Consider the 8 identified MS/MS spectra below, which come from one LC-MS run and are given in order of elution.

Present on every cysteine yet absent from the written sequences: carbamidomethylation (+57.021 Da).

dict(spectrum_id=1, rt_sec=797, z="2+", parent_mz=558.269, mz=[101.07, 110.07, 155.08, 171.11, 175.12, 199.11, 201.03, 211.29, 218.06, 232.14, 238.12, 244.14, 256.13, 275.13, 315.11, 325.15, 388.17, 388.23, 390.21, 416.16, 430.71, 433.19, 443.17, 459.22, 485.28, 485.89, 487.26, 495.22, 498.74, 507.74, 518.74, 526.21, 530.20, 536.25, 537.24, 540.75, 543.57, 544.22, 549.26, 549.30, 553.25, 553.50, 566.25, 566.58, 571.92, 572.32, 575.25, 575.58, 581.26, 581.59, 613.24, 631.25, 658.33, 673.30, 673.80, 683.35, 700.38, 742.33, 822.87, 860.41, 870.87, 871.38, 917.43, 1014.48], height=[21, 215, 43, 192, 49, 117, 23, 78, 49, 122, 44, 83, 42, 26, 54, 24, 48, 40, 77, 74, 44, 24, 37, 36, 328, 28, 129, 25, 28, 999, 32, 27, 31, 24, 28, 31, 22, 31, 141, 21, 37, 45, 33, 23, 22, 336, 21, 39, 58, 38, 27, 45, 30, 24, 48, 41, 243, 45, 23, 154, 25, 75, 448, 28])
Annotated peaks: {"101.07": "imm Q", "155.08": "internal PG", "171.11": "a(2)", "175.12": "y(1)", "199.11": "b(2)", "218.06": "internal GC", "232.14": "y(2)", "238.12": "b(3)-18", "256.13": "b(3)", "315.11": "internal PGC", "388.17": "a(4)", "388.23": "y(4)", "416.16": "b(4)", "430.71": "y(8)^2", "443.17": "internal PGCQ", "459.22": "y(9)^2", "485.28": "y(5)", "498.74": "y(10)-18^2", "507.74": "y(10)^2", "526.21": "b(5)-18", "530.20": "internal PGCQS", "544.22": "b(5)", "549.26": "precursor-18^2", "572.32": "y(6)", "613.24": "b(6)-18", "631.25": "b(6)", "683.35": "y(7)-17", "700.38": "y(7)", "860.41": "y(8)", "917.43": "y(9)", "1014.48": "y(10)"}
Sequences that fit: {"TPGCQSPGVGR": 0.99}

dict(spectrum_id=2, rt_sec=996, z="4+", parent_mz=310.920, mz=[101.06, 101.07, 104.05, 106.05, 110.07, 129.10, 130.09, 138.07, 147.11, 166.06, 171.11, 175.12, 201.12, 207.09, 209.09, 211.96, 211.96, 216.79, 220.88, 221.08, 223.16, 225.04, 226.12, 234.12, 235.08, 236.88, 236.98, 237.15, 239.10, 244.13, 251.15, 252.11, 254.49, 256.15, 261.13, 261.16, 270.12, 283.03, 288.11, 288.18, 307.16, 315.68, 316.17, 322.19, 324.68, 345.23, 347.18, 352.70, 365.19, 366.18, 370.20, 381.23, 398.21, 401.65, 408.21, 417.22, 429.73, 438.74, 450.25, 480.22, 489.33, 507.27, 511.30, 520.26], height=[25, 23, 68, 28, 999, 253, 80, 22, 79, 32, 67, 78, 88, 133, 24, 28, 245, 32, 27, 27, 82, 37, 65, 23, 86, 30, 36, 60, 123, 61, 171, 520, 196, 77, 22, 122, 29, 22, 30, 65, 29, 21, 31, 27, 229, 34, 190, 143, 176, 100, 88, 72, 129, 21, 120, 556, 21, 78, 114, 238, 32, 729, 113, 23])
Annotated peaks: {"110.07": "imm H", "129.10": "y(1)-18", "130.09": "y(1)-17", "147.11": "y(1)", "216.79": "y(5)^3", "223.16": "internal LH-28", "235.08": "b(2)-17", "244.13": "b(6)^3", "251.15": "internal LH", "252.11": "b(2)", "254.49": "y(6)^3", "256.15": "y(4)^2", "261.16": "y(2)", "316.17": "y(5)-17^2", "324.68": "y(5)^2", "347.18": "b(3)-18", "365.19": "b(3)", "366.18": "internal DLH", "381.23": "y(6)^2", "398.21": "y(3)", "429.73": "y(7)-18^2", "438.74": "y(7)^2", "480.22": "b(4)", "511.30": "y(4)"}
Sequences that fit: {"HNLDLHIHNK": 0.99}

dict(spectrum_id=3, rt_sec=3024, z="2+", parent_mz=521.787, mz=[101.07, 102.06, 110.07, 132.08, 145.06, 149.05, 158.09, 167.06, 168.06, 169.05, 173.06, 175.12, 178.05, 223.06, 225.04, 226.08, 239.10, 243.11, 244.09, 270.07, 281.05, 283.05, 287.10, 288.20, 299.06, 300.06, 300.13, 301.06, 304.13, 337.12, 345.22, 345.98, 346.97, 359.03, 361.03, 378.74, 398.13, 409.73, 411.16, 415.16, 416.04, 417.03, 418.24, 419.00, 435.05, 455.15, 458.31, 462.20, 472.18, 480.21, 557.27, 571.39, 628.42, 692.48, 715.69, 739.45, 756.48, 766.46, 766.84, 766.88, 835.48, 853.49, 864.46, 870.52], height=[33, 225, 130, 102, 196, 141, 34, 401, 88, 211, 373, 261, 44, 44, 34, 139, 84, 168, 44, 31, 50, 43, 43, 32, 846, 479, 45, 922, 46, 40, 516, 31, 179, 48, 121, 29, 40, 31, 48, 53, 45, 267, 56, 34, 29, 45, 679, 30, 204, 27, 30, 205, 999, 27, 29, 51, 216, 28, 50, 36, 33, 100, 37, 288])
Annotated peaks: {"101.07": "imm Q", "102.06": "imm E", "145.06": "a(1)", "158.09": "y(1)-17", "173.06": "b(1)", "175.12": "y(1)", "243.11": "internal NQ", "270.07": "b(2)-17", "287.10": "b(2)", "288.20": "y(2)", "300.13": "internal NQG", "345.22": "y(3)", "378.74": "y(7)^2", "398.13": "b(3)-17", "415.16": "b(3)", "455.15": "b(4)-17", "458.31": "y(4)", "472.18": "b(4)", "571.39": "y(5)", "628.42": "y(6)", "739.45": "y(7)-17", "756.48": "y(7)", "853.49": "y(8)-17", "870.52": "y(8)"}
Sequences that fit: {"[+43.0058]-ENQGILGLR": 0.99}

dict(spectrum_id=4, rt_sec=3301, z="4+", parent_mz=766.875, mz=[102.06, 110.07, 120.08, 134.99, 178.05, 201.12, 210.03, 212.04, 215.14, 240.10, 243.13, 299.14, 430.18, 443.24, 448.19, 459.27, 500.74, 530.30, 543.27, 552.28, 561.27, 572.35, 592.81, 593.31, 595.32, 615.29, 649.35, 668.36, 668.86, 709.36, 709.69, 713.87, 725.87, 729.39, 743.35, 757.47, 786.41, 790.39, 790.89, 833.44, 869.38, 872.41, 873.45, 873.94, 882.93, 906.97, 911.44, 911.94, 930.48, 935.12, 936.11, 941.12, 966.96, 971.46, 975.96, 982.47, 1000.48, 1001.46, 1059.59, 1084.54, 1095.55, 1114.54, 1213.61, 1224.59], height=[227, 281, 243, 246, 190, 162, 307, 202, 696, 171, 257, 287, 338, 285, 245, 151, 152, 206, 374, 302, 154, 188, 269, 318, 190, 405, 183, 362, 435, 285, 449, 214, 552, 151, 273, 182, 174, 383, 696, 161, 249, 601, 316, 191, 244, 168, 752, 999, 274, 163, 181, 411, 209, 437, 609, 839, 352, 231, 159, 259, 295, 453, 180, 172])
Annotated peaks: {"102.06": "a(1)", "110.07": "imm H", "120.08": "imm F", "215.14": "a(2)", "243.13": "b(2)", "459.27": "y(5)", "500.74": "b(8)^2", "530.30": "y(12)^2", "572.35": "y(6)", "668.36": "y(14)^2", "668.86": "y(14)^2+i", "725.87": "y(15)^2", "757.47": "y(8)", "790.39": "y(16)^2", "790.89": "y(16)^2+i", "869.38": "b(7)-18", "882.93": "y(18)^2", "911.44": "y(19)^2", "911.94": "y(19)^2+i", "941.12": "y(27)^3", "966.96": "y(20)-18^2", "975.96": "y(20)^2", "982.47": "b(8)-18", "1000.48": "b(8)", "1059.59": "y(12)", "1095.55": "b(9)-18", "1224.59": "b(10)-18"}
Sequences that fit: {"EIETYHNLLEGGQEDFESSGAGKIGLGGR with an M+1 precursor": 0.90}

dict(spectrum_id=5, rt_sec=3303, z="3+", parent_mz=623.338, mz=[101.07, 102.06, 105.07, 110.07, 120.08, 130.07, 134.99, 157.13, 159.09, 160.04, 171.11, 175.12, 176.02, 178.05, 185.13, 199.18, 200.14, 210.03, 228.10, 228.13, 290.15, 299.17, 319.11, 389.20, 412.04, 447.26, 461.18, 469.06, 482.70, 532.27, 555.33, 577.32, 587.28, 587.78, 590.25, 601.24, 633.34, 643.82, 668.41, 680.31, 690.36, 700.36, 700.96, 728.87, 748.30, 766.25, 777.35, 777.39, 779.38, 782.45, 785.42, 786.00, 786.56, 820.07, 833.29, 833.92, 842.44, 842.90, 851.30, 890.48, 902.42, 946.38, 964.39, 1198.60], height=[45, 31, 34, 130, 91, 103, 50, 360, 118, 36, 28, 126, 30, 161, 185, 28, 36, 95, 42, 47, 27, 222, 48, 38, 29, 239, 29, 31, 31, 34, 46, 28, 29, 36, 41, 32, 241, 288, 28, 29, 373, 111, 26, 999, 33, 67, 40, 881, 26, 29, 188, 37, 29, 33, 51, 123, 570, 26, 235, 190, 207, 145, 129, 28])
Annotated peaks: {"102.06": "imm E", "157.13": "a(2)", "171.11": "internal LG", "175.12": "y(1)", "185.13": "b(2)", "200.14": "internal LN-28", "228.13": "internal LN", "290.15": "y(2)", "299.17": "b(3)", "532.27": "y(4)", "587.28": "y(10)^2", "587.78": "y(10)^2+i", "643.82": "y(11)^2", "700.36": "y(12)^2", "728.87": "y(13)^2", "785.42": "y(14)^2", "833.92": "y(15)-17^2", "842.44": "y(15)^2", "902.42": "y(8)"}
Sequences that fit: {"ALNLGILRDPGSEIEDR": 0.99}

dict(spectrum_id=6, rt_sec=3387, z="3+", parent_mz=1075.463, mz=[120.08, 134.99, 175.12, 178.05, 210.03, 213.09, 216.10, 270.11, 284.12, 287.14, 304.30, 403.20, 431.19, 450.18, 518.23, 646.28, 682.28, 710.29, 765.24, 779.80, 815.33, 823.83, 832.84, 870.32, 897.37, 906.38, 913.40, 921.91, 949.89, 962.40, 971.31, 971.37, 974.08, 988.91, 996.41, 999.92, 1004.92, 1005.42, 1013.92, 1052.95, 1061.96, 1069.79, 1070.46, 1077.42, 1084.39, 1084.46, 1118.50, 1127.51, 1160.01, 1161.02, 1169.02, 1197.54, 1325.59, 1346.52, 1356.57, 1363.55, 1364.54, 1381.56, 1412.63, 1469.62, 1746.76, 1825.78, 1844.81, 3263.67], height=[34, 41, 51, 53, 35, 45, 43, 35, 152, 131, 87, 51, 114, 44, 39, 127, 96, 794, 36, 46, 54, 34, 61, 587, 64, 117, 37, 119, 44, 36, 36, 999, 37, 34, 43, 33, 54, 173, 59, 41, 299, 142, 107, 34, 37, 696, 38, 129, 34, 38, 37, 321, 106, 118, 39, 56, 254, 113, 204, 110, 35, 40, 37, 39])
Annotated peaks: {"120.08": "imm F", "175.12": "y(1)", "213.09": "internal PD", "216.10": "internal SQ", "270.11": "b(3)-17", "284.12": "internal PDA", "287.14": "b(3)", "431.19": "internal PDAF", "450.18": "y(3)", "518.23": "internal PDAFS", "646.28": "internal PDAFSQ", "682.28": "b(14)-18^2", "710.29": "y(5)", "823.83": "b(17)-18^2", "832.84": "b(17)^2", "870.32": "y(6)", "897.37": "b(18)-18^2", "906.38": "b(18)^2", "913.40": "y(15)-17^2", "921.91": "y(15)^2", "949.89": "b(19)^2", "962.40": "b(10)-18", "971.37": "y(7)", "1004.92": "b(20)-18^2", "1005.42": "b(20)-17^2", "1013.92": "b(20)^2", "1061.96": "b(21)-17^2", "1070.46": "b(21)^2", "1084.46": "y(8)", "1118.50": "b(22)-17^2", "1169.02": "b(23)-17^2", "1197.54": "y(9)", "1325.59": "y(10)", "1363.55": "b(14)-18", "1364.54": "b(14)-17", "1381.56": "b(14)", "1412.63": "y(11)", "1825.78": "y(15)-17"}
Sequences that fit: {"QGTPEASGHDENGTPDAFSQLLTCPYCDR with an M+1 precursor": 0.90}

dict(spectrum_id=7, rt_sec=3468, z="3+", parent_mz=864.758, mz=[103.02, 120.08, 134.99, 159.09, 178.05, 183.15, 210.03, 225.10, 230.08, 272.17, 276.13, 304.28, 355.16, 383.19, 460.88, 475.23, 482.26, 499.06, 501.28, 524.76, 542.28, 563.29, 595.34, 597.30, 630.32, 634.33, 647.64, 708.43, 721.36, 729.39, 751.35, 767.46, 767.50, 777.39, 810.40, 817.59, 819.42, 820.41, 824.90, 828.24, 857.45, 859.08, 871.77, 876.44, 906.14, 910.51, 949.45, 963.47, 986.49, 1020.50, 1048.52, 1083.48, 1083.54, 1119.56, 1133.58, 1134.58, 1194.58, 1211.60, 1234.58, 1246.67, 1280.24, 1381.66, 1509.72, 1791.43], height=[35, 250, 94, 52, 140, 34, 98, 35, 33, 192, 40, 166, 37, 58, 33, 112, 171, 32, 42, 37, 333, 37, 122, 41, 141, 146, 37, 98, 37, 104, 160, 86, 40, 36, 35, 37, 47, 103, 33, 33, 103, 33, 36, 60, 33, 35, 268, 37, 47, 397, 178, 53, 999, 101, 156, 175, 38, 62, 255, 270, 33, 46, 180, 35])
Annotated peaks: {"120.08": "imm F", "159.09": "imm W", "225.10": "b(2)", "272.17": "y(2)", "276.13": "internal FQ", "355.16": "internal QPE", "475.23": "b(9)^2", "501.28": "y(4)", "524.76": "b(10)^2", "542.28": "y(9)^2", "563.29": "b(6)", "597.30": "y(10)-18^2", "630.32": "y(5)", "634.33": "b(7)", "729.39": "y(6)", "820.41": "b(8)", "857.45": "y(7)", "859.08": "precursor-17^3", "949.45": "b(9)", "986.49": "y(8)", "1048.52": "b(10)", "1083.54": "y(9)", "1119.56": "b(11)", "1194.58": "y(10)-17", "1211.60": "y(10)", "1234.58": "b(12)", "1381.66": "b(13)", "1509.72": "b(14)"}
Sequences that fit: {"HSPLGAAWEVADFQPEQVETQPR": 0.99}

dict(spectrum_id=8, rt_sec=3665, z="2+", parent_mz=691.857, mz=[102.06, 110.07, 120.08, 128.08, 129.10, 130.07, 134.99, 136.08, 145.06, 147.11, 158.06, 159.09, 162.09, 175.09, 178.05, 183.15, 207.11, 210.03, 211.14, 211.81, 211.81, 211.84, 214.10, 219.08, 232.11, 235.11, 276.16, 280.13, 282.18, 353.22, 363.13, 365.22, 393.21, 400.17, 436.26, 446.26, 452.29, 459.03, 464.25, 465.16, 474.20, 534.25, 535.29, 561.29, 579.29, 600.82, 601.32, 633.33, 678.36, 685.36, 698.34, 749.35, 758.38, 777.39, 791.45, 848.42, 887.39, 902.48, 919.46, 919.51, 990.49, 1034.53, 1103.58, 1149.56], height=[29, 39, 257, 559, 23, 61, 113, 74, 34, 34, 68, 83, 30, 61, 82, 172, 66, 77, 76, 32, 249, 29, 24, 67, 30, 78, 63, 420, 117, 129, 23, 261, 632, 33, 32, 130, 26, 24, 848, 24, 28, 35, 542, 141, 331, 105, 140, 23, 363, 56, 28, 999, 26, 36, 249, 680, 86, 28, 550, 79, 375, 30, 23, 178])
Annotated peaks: {"102.06": "imm E", "129.10": "y(1)-18", "147.11": "y(1)", "183.15": "internal PL-28", "211.14": "internal PL", "276.16": "y(2)", "280.13": "b(3)", "282.18": "internal APL", "353.22": "internal APLA", "365.22": "a(4)", "393.21": "b(4)", "436.26": "a(5)", "446.26": "y(4)", "452.29": "internal PLAAV", "464.25": "b(5)", "535.29": "b(6)", "561.29": "y(5)", "600.82": "y(12)^2", "601.32": "y(12)^2+i", "749.35": "y(7)", "848.42": "y(8)", "919.46": "y(9)", "990.49": "y(10)", "1103.58": "y(11)"}
Sequences that fit: {"[-17.0265]-QAPLAAVGMDGLEK": 0.99}

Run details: The origin of the sample is Homo sapiens. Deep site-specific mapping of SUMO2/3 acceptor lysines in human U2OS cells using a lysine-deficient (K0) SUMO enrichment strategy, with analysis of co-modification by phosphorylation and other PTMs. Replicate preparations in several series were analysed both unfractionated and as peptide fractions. The sample: strain: U2OS; material: cells; method: Q Exactive HF; fraction: F3. Proteins were subjected to digestion with trypsin. Note that fragmentation was by HCD.